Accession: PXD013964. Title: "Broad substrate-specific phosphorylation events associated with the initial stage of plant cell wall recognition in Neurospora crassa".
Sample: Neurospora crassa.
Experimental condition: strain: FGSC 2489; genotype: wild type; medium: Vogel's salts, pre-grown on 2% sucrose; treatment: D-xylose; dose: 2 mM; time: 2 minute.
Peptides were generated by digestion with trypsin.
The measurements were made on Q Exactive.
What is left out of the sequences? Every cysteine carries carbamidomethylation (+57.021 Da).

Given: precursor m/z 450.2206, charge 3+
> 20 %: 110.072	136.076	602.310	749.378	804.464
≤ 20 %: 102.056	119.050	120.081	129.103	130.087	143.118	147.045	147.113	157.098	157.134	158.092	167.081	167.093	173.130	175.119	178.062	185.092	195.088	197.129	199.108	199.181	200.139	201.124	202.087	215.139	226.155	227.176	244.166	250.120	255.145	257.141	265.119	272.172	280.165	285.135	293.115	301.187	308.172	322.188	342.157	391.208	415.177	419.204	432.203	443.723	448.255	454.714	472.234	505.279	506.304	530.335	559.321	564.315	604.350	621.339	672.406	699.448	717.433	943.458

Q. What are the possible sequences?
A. YELGHFGICPR
Probability: 99%

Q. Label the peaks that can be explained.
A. 136.076 (Y immonium) | 110.072 (H immonium) | 749.378 (y6) | 602.310 (y5) | 175.119 (y1) | 265.119 (a2) | 120.081 (F immonium) | 195.088 (int. GH) | 285.135 (int. HF) | 255.145 (y2-NH3) | 308.172 (int. LGH) | 167.093 (int. GH-CO) | 272.172 (y2) | 257.141 (int. HF-CO) | 443.723 (y7^2) | 158.092 (y1-NH3) | 943.458 (y8) | 102.056 (E immonium) | 432.203 (y3) | 415.177 (y3-NH3) | 472.234 (y8^2) | 342.157 (int. GHF) | 293.115 (b2)